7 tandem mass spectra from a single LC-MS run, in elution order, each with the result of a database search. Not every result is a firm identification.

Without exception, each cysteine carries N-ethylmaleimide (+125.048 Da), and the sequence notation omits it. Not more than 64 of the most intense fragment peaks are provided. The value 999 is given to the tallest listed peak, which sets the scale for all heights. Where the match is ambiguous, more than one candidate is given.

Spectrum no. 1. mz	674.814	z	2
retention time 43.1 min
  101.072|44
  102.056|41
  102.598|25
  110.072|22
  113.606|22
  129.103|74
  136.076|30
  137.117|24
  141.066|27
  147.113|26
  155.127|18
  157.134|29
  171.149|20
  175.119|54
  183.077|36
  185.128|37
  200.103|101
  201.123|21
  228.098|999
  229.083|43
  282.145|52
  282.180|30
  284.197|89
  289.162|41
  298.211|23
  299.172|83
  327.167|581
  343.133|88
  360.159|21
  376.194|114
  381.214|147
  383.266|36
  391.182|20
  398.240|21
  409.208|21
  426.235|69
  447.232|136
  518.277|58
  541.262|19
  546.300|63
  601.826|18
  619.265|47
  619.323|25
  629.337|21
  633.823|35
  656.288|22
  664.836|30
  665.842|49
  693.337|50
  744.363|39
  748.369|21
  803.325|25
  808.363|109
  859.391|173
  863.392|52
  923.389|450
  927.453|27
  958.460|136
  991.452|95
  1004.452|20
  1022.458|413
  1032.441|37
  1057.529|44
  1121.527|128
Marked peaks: 175.119 (y1), 289.162 (y2), 376.194 (y3), 447.232 (y4), 546.300 (y5), 693.337 (y6), 808.363 (y7), 923.389 (y8), 1022.458 (y9), 1121.527 (y10), 228.098 (b2), 327.167 (b3), 426.235 (b4), 541.262 (b5), 656.288 (b6), 803.325 (b7), 629.337 (y6-CH4SO), 744.363 (y7-CH4SO), 859.391 (y8-CH4SO), 958.460 (y9-CH4SO), 1004.452 (y9-H2O), 1057.529 (y10-CH4SO), 409.208 (b4-NH3), 200.103 (a2), 299.172 (a3), 398.240 (a4)
Peptide call: [Delta:H(2)C(2)]-SNVVDDM[Oxidation]VASNR (likely)

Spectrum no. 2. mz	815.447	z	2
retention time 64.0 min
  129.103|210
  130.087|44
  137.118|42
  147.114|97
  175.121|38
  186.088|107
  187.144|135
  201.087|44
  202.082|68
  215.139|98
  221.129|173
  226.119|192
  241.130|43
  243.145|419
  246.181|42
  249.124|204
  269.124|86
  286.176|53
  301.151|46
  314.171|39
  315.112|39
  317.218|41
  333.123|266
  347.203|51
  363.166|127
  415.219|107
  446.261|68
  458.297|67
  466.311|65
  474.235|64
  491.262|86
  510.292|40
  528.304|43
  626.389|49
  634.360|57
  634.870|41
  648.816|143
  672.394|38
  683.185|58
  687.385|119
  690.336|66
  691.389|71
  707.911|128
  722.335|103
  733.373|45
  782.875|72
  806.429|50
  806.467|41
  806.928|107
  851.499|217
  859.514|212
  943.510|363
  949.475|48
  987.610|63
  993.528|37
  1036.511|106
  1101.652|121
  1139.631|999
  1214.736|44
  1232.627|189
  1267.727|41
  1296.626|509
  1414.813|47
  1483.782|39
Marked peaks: 147.114 (y1), 246.181 (y2), 317.218 (y3), 446.261 (y4), 733.373 (y7), 943.510 (y9), 1139.631 (y11), 1267.727 (y12), 691.389 (y13²⁺), 249.124 (b2), 363.166 (b3), 491.262 (b4), 687.385 (b6), 1483.782 (b14), 129.103 (y1-H2O), 130.087 (y1-NH3), 415.219 (y8-NH3²⁺), 474.235 (b4-NH3), 221.129 (a2), 806.928 (prec-NH3²⁺), 187.144 (internal IT-CO), 201.087 (internal Q[Deamidated]A), 215.139 (internal IT), 243.145 (internal NK), 286.176 (internal ITA)
Peptide call: TFNKPVPITADQ[Deamidated]AVK (near certain)
Elemental formula: C74H120N18O23; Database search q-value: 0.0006

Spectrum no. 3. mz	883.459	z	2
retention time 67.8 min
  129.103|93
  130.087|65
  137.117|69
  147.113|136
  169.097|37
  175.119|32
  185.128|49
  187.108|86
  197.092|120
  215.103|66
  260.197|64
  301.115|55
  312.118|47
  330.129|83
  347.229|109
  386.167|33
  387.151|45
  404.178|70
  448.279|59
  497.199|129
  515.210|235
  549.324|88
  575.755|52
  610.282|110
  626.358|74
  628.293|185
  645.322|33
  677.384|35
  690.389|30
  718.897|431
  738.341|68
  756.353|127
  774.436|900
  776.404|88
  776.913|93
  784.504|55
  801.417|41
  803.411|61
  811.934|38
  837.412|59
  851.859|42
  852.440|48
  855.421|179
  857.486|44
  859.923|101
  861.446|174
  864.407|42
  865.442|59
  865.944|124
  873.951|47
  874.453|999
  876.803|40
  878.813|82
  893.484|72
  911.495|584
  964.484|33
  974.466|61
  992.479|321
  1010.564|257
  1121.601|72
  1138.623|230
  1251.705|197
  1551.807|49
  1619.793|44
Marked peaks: 147.113 (y1), 260.197 (y2), 347.229 (y3), 448.279 (y4), 549.324 (y5), 677.384 (y6), 774.436 (y7), 911.495 (y8), 1010.564 (y9), 1138.623 (y10), 1251.705 (y11), 626.358 (y11²⁺), 690.389 (y12²⁺), 718.897 (y13²⁺), 1551.807 (y14), 776.404 (y14²⁺), 811.934 (y15²⁺), 215.103 (b2), 330.129 (b3), 387.151 (b4), 515.210 (b5), 628.293 (b6), 756.353 (b7), 855.421 (b8), 992.479 (b9), 1619.793 (b15), 129.103 (y1-H2O), 130.087 (y1-NH3), 893.484 (y8-H2O), 1121.601 (y10-NH3), 803.411 (y15-NH3²⁺), 197.092 (b2-H2O), 312.118 (b3-H2O), 497.199 (b5-H2O), 610.282 (b6-H2O), 738.341 (b7-H2O), 837.412 (b8-H2O), 974.466 (b9-H2O), 187.108 (a2), 964.484 (a9), 874.453 (prec-H2O²⁺), 301.115 (internal DGQ), 776.913 (y14²⁺ 13C)
Peptide call: [Acetyl]-TADGQLQVHPQTTSLK (likely)

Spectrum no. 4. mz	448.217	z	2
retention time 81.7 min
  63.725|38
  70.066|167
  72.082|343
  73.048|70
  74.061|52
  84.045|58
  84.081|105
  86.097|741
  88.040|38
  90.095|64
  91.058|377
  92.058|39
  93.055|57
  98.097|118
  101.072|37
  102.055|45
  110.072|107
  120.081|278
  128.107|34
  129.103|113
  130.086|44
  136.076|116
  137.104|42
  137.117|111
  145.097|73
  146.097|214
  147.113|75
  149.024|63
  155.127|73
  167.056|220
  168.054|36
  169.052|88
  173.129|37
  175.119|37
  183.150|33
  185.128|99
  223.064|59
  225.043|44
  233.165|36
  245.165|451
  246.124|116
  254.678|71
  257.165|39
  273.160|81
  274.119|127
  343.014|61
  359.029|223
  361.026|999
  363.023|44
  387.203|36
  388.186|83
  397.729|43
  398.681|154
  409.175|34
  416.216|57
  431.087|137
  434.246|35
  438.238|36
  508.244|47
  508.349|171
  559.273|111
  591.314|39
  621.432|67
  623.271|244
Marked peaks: 147.113 (y1), 409.175 (y3), 508.244 (y4), 623.271 (y5), 273.160 (b2), 388.186 (b3), 129.103 (y1-H2O), 130.086 (y1-NH3), 559.273 (y5-CH4SO), 98.097 (a1), 245.165 (a2), 416.216 (prec-CH4SO²⁺), 72.082 (Imm-V), 84.081 (Imm-K-NH3), 88.040 (Imm-D), 120.081 (Imm-F)
Peptide call: [Delta:H(2)C(2)]-VFDVM[Oxidation]DK (toss-up)

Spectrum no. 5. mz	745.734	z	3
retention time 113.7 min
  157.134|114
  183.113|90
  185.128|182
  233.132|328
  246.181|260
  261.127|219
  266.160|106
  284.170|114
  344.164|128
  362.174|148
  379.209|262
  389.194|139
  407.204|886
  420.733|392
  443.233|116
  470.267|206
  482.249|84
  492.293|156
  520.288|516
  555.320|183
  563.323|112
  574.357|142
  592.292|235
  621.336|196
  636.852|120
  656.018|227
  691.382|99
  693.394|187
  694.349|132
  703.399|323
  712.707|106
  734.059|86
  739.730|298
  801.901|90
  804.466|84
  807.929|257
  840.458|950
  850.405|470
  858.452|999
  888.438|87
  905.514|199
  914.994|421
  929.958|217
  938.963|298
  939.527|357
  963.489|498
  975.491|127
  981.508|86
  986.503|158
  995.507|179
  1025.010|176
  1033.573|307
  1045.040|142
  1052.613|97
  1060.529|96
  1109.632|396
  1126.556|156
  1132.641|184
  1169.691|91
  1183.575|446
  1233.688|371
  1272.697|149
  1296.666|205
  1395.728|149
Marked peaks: 246.181 (y2), 574.357 (y5), 703.399 (y6), 840.458 (y7), 420.733 (y7²⁺), 939.527 (y8), 470.267 (y8²⁺), 1052.613 (y9), 1109.632 (y10), 555.320 (y10²⁺), 1272.697 (y11), 636.852 (y11²⁺), 693.394 (y12²⁺), 807.929 (y15²⁺), 858.452 (y16²⁺), 914.994 (y17²⁺), 656.018 (y18³⁺), 183.113 (b2), 407.204 (b4), 520.288 (b5), 621.336 (b6), 850.405 (b9), 963.489 (b10), 482.249 (b10²⁺), 1126.556 (b11), 1183.575 (b12), 592.292 (b12²⁺), 1296.666 (b13), 1395.728 (b14), 888.438 (b17²⁺), 938.963 (b18²⁺), 995.507 (b19²⁺), 1045.040 (b20²⁺), 389.194 (b4-H2O), 929.958 (b18-H2O²⁺), 986.503 (b19-H2O²⁺), 379.209 (a4), 492.293 (a5), 739.730 (prec-H2O³⁺)
Peptide call: [Delta:H(2)C(2)]-VGSHITGGDLYGLVHENTLVK (long shot)

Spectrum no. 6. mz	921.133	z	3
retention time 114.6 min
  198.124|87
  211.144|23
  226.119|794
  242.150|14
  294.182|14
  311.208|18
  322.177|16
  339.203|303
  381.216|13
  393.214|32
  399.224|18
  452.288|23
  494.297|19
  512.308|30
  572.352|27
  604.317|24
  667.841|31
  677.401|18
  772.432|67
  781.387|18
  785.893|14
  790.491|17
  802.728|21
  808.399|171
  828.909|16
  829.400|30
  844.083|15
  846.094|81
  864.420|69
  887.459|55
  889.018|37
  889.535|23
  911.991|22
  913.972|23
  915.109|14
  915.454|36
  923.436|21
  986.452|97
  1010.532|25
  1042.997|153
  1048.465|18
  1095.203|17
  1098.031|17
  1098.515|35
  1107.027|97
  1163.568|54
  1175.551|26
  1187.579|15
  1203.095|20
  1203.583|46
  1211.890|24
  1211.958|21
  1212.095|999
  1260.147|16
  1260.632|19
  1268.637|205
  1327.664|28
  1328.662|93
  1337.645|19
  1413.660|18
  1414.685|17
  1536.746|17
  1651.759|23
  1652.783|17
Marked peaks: 572.352 (y5), 772.432 (y7), 887.459 (y8), 1413.660 (y13), 828.909 (y15²⁺), 864.420 (y16²⁺), 986.452 (y18²⁺), 1042.997 (y19²⁺), 1107.027 (y20²⁺), 1163.568 (y21²⁺), 1212.095 (y22²⁺), 808.399 (y22³⁺), 1268.637 (y23²⁺), 846.094 (y23³⁺), 226.119 (b2), 339.203 (b3), 677.401 (b6), 790.491 (b7), 1098.031 (y20-H2O²⁺), 1098.515 (y20-NH3²⁺), 1203.095 (y22-H2O²⁺), 1203.583 (y22-NH3²⁺), 322.177 (b3-NH3), 198.124 (a2), 311.208 (a3), 915.454 (prec-NH3³⁺), 211.144 (internal LP), 242.150 (internal QL), 452.288 (internal QLPL)
Peptide call: [Delta:H(2)C(2)]-AQLPLQIEDASRPENADDAEGLNIR (very likely)
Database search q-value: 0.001

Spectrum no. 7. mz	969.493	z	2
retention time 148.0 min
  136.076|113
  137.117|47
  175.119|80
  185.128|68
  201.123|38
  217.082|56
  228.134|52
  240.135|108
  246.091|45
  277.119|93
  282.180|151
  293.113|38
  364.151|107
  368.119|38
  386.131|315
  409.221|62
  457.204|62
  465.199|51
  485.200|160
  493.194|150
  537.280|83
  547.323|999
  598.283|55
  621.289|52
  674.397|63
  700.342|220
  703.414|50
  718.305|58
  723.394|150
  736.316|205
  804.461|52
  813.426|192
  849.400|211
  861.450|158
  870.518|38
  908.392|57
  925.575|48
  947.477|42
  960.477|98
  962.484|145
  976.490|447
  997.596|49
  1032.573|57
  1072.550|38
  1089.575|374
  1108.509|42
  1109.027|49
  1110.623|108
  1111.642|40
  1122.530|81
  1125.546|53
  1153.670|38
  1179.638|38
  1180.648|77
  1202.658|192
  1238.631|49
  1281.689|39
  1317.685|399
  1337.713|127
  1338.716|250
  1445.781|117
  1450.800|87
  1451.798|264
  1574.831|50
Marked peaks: 175.119 (y1), 409.221 (y3), 537.280 (y4), 700.342 (y5), 813.426 (y6), 976.490 (y7), 1089.575 (y8), 1202.658 (y9), 1317.685 (y10), 1445.781 (y11), 723.394 (y11²⁺), 1574.831 (y12), 861.450 (y13²⁺), 217.082 (b2), 364.151 (b3), 493.194 (b4), 621.289 (b5), 736.316 (b6), 849.400 (b7), 962.484 (b8), 1125.546 (b9), 1238.631 (b10), 1072.550 (y8-NH3), 718.305 (b6-H2O), 465.199 (a4), 960.477 (prec-H2O²⁺), 277.119 (internal FE), 136.076 (Imm-Y)
Peptide call: TN[Deamidated]FEKDIIYLYQFSR (near certain)
Elemental formula: C91H132N20O27; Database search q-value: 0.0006

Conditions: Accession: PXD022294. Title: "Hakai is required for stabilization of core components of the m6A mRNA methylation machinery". Derived from Drosophila melanogaster. Experimental condition: strain: S2R+; material: cells; silac mix: Hakai knockdown (heavy) vs lacZ control knockdown (light), forward. The proteins had been digested by trypsin. Fragmentation by HCD; spectra measured on Q Exactive Plus.